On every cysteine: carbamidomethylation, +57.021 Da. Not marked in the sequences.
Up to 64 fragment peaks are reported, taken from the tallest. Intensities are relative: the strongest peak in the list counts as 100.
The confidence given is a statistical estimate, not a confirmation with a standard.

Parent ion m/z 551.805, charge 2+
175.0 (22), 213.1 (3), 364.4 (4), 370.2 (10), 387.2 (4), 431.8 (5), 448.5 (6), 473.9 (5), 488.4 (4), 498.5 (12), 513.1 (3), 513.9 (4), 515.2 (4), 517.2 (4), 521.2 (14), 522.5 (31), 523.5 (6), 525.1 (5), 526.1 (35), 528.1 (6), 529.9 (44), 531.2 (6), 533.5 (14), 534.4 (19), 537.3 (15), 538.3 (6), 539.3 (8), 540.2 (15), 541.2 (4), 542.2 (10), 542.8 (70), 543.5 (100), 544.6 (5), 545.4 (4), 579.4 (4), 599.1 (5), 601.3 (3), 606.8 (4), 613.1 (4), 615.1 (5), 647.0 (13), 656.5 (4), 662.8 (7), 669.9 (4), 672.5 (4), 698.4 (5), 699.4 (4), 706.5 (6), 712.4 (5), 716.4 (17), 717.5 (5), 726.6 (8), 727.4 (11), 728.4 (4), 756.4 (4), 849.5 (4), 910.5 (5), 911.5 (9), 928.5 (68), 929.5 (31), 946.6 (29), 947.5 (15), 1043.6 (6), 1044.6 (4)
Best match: RPFTLTPDR
ID confidence: very high, 99%
Lower-ranked matches: none
PTMs: none; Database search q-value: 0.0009; Protein match: Pyrrolo-quinoline quinone repeat domain-containing protein (CHLRE_01g017600v5, A0A2K3E5U2); Organism: Chlamydomonas reinhardtii; Observed mass: 1101.595 Da; Stretches of unproven order: F3-T4, P7-D8
Ions assigned: 175.0 [y1], 370.2 [y3-NH3], 387.2 [y3], 473.9 [y8++], 488.4 [y4], 542.8 [parent-H2O++], 601.3 [y5], 698.4 [b6-H2O], 716.4 [b6], 717.5 [b6 isotope], 849.5 [y7], 910.5 [b8-H2O], 911.5 [b8-NH3], 928.5 [b8], 929.5 [b8 isotope], 946.6 [y8], 947.5 [y8 isotope]

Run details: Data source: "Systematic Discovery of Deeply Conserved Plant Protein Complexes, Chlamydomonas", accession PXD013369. Source organism: Chlamydomonas reinhardtii. Conditions of this sample: run type: fraction series; strain: UTEX 2337 (cell wall-less); material: whole cells; extract: nuclear extract (CelLytic PN kit); method: size exclusion fractionation (BioSep-SEC-s4000), Orbitrap Fusion; fraction: 27. The digesting enzyme was trypsin. Low-resolution MS/MS; allow 0.5 m/z on fragment masses.